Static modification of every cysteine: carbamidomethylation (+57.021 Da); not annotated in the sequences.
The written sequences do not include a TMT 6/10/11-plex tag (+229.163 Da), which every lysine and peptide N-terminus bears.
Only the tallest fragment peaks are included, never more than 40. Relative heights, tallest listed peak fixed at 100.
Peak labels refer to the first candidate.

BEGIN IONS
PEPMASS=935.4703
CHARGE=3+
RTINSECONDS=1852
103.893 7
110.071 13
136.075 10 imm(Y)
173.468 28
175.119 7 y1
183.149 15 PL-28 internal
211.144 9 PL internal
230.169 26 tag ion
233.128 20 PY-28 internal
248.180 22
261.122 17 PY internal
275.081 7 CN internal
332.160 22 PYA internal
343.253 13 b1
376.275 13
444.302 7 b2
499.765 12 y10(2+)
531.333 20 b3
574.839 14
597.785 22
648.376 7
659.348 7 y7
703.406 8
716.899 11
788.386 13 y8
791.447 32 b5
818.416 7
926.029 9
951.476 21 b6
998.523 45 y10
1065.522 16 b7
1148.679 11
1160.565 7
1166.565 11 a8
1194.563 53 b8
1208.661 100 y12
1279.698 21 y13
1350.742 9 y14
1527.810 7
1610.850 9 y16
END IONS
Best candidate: LTSPYCNEPYAAPLPIEEAAAAAR (high)
Modifications: only the fixed ones | Intensity explained: 74% | Cleavages seen: 14 of 23 | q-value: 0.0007 | Taxon: Chaetomium thermophilum | Neutral mass: 2803.389 Da

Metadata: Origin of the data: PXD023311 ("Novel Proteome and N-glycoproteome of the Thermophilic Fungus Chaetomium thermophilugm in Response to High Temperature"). Origin (species): Thermochaetoides thermophila. Sample details: strain: CGMCC 3.17990; material: mycelium; medium: CCM medium; time: 3 days growth; temperature: 30, 50 and 55 °C mixed in one TMT set; fraction: 17. Protein digestion was performed with trypsin. Spectra were recorded on Q Exactive Plus using HCD fragmentation.